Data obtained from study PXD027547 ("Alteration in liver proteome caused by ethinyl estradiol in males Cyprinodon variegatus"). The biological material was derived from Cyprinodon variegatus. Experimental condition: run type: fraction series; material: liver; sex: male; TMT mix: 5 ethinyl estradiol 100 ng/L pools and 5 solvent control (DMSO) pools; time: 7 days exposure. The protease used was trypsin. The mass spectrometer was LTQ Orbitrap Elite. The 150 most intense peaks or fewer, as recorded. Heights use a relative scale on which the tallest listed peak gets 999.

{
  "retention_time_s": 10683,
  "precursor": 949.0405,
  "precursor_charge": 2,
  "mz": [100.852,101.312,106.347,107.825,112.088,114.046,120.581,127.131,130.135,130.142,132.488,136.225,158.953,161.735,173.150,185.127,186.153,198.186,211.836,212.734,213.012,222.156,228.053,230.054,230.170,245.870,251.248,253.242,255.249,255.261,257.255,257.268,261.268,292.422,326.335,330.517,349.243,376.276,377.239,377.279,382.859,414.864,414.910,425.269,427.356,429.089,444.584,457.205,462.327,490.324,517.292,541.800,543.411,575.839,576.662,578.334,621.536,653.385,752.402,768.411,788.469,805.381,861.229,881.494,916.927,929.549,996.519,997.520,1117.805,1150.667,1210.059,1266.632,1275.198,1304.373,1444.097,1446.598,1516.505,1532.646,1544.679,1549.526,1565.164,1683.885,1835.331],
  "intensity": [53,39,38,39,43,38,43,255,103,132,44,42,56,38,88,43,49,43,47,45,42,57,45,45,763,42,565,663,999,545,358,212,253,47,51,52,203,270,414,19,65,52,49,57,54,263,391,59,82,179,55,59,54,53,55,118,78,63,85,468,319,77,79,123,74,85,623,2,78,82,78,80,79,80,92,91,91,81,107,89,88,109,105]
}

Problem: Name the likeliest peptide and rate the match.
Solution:
  (+229.16)-FLYDLDLPISDK(+229.16): 99%

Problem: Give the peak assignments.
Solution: 127.131 [reporter], 130.135 [reporter], 130.142 [reporter], 230.170 [cleaved tag], 349.243 [a_1], 376.276 [y_1], 377.239 [b_1], 377.279 [y_1 isotope], 462.327 [a_2], 490.324 [b_2], 578.334 [y_3], 653.385 [b_3], 752.402 [y_11-NH3++], 768.411 [b_4], 788.469 [y_5], 881.494 [b_5], 996.519 [b_6], 997.520 [b_6 isotope]

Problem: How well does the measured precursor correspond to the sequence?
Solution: Since the calculated m/z is 949.0398, the error works out to +0.8 ppm.